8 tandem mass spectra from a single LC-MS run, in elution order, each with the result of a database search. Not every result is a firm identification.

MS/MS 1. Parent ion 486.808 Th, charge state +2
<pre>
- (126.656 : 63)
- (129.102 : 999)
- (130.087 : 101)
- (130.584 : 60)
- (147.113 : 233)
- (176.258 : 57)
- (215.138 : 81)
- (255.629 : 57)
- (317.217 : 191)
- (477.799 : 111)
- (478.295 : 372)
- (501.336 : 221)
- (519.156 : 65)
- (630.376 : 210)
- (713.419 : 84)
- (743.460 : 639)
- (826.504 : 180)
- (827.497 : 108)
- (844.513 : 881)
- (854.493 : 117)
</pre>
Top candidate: KTIEALGLK (near certain, 99%)
Formula: C44H81N11O13; Matched intensity: 91%; Bond coverage: 7 of 8; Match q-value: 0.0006; Precursor neutral mass: 971.601 Da
Identified fragments: 147.113 (y1), 317.217 (y3), 501.336 (y5), 630.376 (y6), 743.460 (y7), 844.513 (y8), 713.419 (b7), 826.504 (b8), 129.102 (y1-18), 130.087 (y1-17), 827.497 (y8-17), 477.799 (prec-18^2+), 478.295 (prec-17^2+), 215.138 (internal TI)

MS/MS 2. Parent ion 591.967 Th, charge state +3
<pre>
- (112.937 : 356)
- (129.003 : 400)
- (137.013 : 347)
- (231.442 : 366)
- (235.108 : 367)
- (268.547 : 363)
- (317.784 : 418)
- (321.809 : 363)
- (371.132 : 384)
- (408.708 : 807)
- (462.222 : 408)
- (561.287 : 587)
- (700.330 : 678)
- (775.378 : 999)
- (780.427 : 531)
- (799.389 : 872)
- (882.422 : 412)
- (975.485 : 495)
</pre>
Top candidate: LREEDGVTVDVVGEEK (very likely, 90%)
Formula: C74H124N20O30; Matched intensity: 49%; Bond coverage: 5 of 15; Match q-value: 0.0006; Precursor neutral mass: 1772.879 Da
Identified fragments: 462.222 (y4), 561.287 (y5), 775.378 (y7), 975.485 (y9), 700.330 (b6), 799.389 (b7), 882.422 (b8-18)

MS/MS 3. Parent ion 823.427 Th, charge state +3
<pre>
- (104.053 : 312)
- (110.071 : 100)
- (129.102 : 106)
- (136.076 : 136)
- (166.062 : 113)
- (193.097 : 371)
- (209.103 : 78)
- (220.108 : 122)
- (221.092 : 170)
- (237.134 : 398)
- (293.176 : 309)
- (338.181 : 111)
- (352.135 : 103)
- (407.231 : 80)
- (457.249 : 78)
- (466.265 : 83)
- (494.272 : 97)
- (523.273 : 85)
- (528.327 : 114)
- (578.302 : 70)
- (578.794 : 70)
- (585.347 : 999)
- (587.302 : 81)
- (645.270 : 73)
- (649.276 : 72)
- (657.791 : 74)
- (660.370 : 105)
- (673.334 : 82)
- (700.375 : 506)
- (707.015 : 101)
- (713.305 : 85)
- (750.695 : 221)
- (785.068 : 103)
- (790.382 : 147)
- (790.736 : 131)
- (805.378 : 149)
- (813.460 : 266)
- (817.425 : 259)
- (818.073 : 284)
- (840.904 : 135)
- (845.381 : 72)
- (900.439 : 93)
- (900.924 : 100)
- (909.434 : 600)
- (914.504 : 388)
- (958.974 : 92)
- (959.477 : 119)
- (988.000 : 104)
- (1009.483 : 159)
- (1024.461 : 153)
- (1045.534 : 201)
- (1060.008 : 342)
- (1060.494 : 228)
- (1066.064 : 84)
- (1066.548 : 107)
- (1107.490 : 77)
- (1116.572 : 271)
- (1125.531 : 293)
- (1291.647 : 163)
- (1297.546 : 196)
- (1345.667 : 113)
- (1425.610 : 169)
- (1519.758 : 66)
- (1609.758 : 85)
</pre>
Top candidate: VHTGVGVAEVEVSDDSVKASLANGK (very likely, 90%)
Formula: C104H174N30O39; Matched intensity: 17%; Bond coverage: 7 of 24; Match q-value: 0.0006; Precursor neutral mass: 2467.259 Da
Identified fragments: 660.370 (y7), 1291.647 (y13), 1519.758 (y15), 988.000 (y20^2+), 1116.572 (y23^2+), 237.134 (b2), 338.181 (b3), 494.272 (b5), 840.904 (b17^2+), 129.102 (y1-18), 817.425 (prec-18^3+), 110.071 (imm. H)
Looks chimeric with: GYMTTVHAYTGDQMTLDGPQRK (3+), giving 221.092 (b2), 528.327 (y4), 585.347 (y5), 700.375 (y6), 813.460 (y7), 914.504 (y8), 1024.461 (b9), 1297.546 (b12), 1425.610 (b13), 1609.758 (y14)

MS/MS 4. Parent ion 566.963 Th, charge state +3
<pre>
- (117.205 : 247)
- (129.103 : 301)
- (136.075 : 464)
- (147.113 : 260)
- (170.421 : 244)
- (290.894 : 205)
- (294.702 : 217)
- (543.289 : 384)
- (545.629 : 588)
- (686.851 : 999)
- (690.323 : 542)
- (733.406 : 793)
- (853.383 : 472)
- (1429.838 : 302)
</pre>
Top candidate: TRDVAM(+15.99)YISKELEK (very likely, 90%)
Formula: C73H123N19O25S; Matched intensity: 63%; Bond coverage: 5 of 13; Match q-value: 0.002; Precursor neutral mass: 1697.867 Da
Identified fragments: 147.113 (y1), 733.406 (y6), 543.289 (b5), 690.323 (b6), 853.383 (b7), 129.103 (y1-18), 545.629 (prec-64^3+), 136.075 (imm. Y)

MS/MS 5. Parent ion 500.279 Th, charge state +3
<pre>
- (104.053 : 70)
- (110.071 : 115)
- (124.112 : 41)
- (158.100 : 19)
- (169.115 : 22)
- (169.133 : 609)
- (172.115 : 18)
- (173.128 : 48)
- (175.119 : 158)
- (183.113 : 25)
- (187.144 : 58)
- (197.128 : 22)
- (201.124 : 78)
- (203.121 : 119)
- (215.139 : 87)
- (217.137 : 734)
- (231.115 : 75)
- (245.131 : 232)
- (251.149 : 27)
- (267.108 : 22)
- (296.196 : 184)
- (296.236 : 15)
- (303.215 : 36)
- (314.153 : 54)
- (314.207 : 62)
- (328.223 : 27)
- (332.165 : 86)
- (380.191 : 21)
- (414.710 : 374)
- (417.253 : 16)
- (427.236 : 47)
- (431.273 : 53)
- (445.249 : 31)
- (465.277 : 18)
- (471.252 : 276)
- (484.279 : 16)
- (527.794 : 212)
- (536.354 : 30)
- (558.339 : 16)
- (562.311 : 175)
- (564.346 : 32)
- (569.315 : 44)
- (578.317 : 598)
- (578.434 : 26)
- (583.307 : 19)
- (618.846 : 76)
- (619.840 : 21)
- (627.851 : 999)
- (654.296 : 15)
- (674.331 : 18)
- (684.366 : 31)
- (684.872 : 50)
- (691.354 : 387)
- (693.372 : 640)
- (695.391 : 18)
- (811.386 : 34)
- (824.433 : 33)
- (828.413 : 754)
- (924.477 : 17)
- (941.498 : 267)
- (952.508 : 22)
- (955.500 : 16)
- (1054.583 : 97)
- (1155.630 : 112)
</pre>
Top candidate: IMVTLLHEMQKR (near certain, 99%)
Formula: C65H115N19O17S2; Matched intensity: 88%; Bond coverage: 11 of 11; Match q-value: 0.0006; Precursor neutral mass: 1497.815 Da
Identified fragments: 175.119 (y1), 303.215 (y2), 431.273 (y3), 562.311 (y4), 691.354 (y5), 828.413 (y6), 414.710 (y6^2+), 941.498 (y7), 471.252 (y7^2+), 1054.583 (y8), 527.794 (y8^2+), 1155.630 (y9), 578.317 (y9^2+), 627.851 (y10^2+), 693.372 (y11^2+), 245.131 (b2), 445.249 (b4), 674.331 (y5-17), 811.386 (y6-17), 924.477 (y7-17), 569.315 (y9-18^2+), 618.846 (y10-18^2+), 684.366 (y11-18^2+), 427.236 (b4-18), 217.137 (a2), 417.253 (a4), 173.128 (internal VT-28), 183.113 (internal VT-18), 187.144 (internal TL-28), 197.128 (internal TL-18), 201.124 (internal VT), 203.121 (internal MV-28), 215.139 (internal TL), 231.115 (internal MV), 251.149 (internal LH), 267.108 (internal HE), 296.196 (internal VTL-18), 314.153 (internal MVT-18), 314.207 (internal VTL), 328.223 (internal TLL), 332.165 (internal MVT), 380.191 (internal LHE), 104.053 (imm. M), 110.071 (imm. H), 684.872 (y11-18^2+ iso1)

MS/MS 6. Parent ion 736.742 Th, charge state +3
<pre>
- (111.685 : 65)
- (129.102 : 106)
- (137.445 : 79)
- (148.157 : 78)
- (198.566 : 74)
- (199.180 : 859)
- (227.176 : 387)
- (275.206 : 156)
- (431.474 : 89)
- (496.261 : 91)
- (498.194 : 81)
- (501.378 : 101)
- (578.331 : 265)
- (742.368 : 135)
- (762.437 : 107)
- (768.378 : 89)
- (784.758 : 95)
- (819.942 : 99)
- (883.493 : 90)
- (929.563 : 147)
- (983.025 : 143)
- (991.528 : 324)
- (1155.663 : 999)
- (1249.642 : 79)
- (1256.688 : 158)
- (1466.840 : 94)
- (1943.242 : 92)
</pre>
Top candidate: IISEGANGPLTPEADEILIKK (very likely, 90%)
Formula: C98H166N24O33; Matched intensity: 80%; Bond coverage: 9 of 20; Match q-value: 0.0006; Precursor neutral mass: 2207.204 Da
Identified fragments: 275.206 (y2), 501.378 (y4), 929.563 (y8), 1155.663 (y10), 578.331 (y10^2+), 1256.688 (y11), 1466.840 (y13), 762.437 (y14^2+), 883.493 (y17^2+), 991.528 (y19^2+), 227.176 (b2), 742.368 (b8), 129.102 (y1-18), 983.025 (y19-17^2+), 199.180 (a2)

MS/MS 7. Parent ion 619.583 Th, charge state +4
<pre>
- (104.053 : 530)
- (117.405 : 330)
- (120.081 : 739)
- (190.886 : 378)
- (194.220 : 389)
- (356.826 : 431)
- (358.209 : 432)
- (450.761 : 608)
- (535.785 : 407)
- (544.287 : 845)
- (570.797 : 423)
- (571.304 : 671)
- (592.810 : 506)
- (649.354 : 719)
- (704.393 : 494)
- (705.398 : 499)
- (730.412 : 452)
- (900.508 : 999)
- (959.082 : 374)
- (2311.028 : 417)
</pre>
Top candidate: IHTNHGVINTPIFMPVGTQATVK (toss-up, 60%); else something else (toss-up, 40%)
Precursor neutral mass: 2474.303 Da
Identified fragments: 704.393 (y7), 900.508 (y9), 450.761 (y9^2+), 544.287 (b10^2+), 592.810 (b11^2+), 649.354 (b12^2+), 104.053 (imm. M), 120.081 (imm. F)

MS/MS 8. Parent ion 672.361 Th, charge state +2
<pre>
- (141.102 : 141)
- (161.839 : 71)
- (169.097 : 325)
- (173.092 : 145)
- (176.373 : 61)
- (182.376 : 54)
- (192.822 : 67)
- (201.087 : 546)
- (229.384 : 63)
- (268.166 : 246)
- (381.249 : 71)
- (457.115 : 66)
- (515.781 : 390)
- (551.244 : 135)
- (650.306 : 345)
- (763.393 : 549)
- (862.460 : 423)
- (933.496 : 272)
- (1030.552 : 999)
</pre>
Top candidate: AELPAVIVNMMR (near certain, 99%)
Formula: C58H102N16O16S2; Matched intensity: 92%; Bond coverage: 7 of 11; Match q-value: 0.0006; Precursor neutral mass: 1342.707 Da
Identified fragments: 551.244 (y4), 650.306 (y5), 763.393 (y6), 862.460 (y7), 933.496 (y8), 1030.552 (y9), 515.781 (y9^2+), 201.087 (b2), 173.092 (a2), 141.102 (internal PA-28), 169.097 (internal PA), 268.166 (internal PAV), 381.249 (internal LPAV)

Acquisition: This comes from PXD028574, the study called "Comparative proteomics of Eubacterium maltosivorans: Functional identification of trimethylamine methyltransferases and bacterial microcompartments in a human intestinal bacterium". Species of origin: Eubacterium maltosivorans. Sample conditions: material: cells; medium: basal medium with 2.5 g/L peptone and 2.5 g/L yeast extract; treatment: carnitine; dose: 20 mM; time: late exponential phase. Peptides were generated by digestion with trypsin. Mass spectrometer Orbitrap Exploris 480, fragmentation HCD.